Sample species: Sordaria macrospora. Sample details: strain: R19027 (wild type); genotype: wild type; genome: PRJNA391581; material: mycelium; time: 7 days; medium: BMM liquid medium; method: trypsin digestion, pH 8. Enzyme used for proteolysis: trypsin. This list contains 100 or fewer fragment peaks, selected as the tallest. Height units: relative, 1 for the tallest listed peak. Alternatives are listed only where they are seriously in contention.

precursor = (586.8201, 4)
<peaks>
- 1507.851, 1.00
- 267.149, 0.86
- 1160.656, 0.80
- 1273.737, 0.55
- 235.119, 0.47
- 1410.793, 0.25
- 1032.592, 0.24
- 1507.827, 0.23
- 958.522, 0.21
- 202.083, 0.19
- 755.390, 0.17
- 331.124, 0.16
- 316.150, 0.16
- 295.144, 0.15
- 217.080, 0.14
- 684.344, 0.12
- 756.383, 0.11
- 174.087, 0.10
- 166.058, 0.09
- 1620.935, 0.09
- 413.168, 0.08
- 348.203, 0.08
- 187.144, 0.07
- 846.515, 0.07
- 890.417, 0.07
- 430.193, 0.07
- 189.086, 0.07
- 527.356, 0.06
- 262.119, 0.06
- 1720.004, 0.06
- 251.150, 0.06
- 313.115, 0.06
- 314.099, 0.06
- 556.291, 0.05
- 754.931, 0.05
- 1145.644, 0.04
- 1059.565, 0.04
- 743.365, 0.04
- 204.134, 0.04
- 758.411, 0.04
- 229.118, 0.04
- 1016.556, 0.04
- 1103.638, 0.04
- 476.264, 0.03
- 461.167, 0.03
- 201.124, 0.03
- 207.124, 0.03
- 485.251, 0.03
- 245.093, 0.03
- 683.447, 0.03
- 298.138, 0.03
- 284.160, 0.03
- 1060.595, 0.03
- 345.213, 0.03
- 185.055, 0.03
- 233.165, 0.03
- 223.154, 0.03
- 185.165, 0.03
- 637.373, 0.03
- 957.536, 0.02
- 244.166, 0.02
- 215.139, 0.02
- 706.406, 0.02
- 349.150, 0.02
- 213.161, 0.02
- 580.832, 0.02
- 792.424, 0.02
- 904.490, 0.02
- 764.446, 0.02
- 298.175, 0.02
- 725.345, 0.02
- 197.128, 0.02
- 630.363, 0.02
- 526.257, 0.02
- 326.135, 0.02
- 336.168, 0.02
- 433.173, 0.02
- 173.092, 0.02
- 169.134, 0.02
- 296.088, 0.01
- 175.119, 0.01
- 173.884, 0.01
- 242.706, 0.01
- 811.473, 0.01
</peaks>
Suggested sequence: FFNSEVLPHLGAWYRPLLGK
How sure: 99%
Mods: none; Precursor mass error: -0.6 ppm; Cleavages seen: 12 of 19; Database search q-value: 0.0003; Precursor neutral mass: 2343.251 Da; Specificity: one end was not made by the enzyme; Order not fixed by the main ion series: N3-E5, Y14-R15, P16-L18, G19-K20
Fragment annotation: 174.087: int NS-CO, 185.165: int VL-CO, 189.086: int SE-CO, 201.124: int EV-CO, 202.083: int NS, 204.134: y2, 207.124: int PH-CO, 213.161: int VL, 217.080: int SE, 223.154: int HL-CO, 229.118: int EV, 235.119: int PH, 251.150: int HL, 262.119: int FN, 267.149: a2, 295.144: b2, 298.138: int SEV-H2O, 313.115: int NSE-H2O, 316.150: int SEV, 331.124: int NSE, 348.203: int LPH, 349.150: int FNS, 430.193: int NSEV, 476.264: int PHLGA, 527.356: y5, 580.832: y10^2, 637.373: y11^2, 846.515: y7, 1016.556: y18-H2O^2, 1032.592: y8, 1103.638: y9, 1160.656: y10, 1273.737: y11, 1410.793: y12, 1507.851: y13, 1620.935: y14, 1720.004: y15